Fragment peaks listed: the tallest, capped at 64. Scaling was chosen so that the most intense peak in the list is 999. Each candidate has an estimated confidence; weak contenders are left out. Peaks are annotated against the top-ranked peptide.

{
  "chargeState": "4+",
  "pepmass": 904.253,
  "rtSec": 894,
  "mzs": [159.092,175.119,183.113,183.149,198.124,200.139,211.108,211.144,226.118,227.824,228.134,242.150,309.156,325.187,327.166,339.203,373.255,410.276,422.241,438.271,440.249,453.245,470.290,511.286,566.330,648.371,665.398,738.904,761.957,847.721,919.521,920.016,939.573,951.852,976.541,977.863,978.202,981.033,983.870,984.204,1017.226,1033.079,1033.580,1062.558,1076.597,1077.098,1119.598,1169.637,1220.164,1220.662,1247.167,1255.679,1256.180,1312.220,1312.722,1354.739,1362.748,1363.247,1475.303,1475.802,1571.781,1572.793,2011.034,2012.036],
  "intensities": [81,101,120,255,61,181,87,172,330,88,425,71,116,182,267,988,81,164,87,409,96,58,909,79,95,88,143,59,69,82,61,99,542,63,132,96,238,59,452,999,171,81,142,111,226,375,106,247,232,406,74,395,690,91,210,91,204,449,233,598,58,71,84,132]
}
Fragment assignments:
  159.092 immonium W
  175.119 y1
  183.149 PL-CO internal
  198.124 PQ-CO internal
  200.139 a2
  211.108 b2-NH3
  211.144 PL internal
  226.118 PQ internal
  228.134 b2
  242.150 LQ internal
  309.156 PQT-H2O internal
  325.187 b3
  327.166 PQT internal
  339.203 PLQ internal
  373.255 y3
  410.276 a4
  438.271 b4
  440.249 PQTI internal
  453.245 NPLQ internal
  470.290 y8++
  511.286 PQTIA internal
  566.330 b5
  648.371 b6-NH3
  665.398 b6
  761.957 y13++
  919.521 y15++
  920.016 y15++ M+1
  939.573 y8
  976.541 y16++
  983.870 y25+++
  984.204 y25+++ M+1
  1033.079 y17++
  1033.580 y17++ M+1
  1076.597 y18++
  1077.098 y18++ M+1
  1169.637 y19++
  1220.164 y20++
  1220.662 y20++ M+1
  1247.167 y21-NH3++
  1255.679 y21++
  1256.180 y21++ M+1
  1312.220 y22++
  1312.722 y22++ M+1
  1362.748 y23++
  1363.247 y23++ M+1
  1475.303 y25++
  1475.802 y25++ M+1
Proposed peptides: {"LNPLQVPQTIATWSLNWENKIIDPVVRDVVR": "70%", "LNPIQVPQTIATWSLNWENKIIDPVVRDVVR": "25%"}
Leucine and isoleucine cannot be told apart here.

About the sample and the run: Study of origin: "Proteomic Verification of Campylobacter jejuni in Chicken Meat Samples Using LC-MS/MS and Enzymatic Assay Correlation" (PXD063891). Sample from Campylobacter jejuni. Recorded for this sample: material: bacterial colonies isolated from retail chicken meat; medium: selective agar, microaerobic, 37 °C; extract: whole-cell lysate, in-gel trypsin digest. Digestion protease: trypsin. Acquired on Orbitrap Exploris 240.